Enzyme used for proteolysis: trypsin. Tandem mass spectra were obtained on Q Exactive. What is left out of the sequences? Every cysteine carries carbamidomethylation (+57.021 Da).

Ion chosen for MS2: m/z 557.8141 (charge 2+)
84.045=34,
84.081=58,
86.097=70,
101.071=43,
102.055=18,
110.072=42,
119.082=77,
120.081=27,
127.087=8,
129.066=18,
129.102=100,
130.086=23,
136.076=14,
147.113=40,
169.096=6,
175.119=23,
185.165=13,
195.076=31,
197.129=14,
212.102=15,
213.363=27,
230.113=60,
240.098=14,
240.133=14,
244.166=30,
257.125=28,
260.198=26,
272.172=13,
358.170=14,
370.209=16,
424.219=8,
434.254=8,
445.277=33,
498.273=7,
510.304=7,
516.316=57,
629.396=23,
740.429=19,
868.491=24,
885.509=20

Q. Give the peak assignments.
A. y1 +K (147.113), y2 +L (260.198), y4 +GQ (445.277), y5 +A (516.316), y6 +I (629.396), y8 +QQ (885.509), b2 +TQ (230.113), b3 +Q (358.170), y1-H2O (129.102), y1-NH3 (130.086), y7-NH3 (740.429), y8-NH3 (868.491), b2-H2O (212.102), internal-AGQ (257.125), internal-QQI (370.209), immonium Q-NH3 (84.045), immonium K-NH3 (84.081), immonium L/I (86.097), immonium Q (101.071)

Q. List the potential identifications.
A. TQQQIAGQLK
Estimated probability: 99%

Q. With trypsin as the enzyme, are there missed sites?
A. None were missed.

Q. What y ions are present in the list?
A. y1, y2, y4, y5, y6 and y8.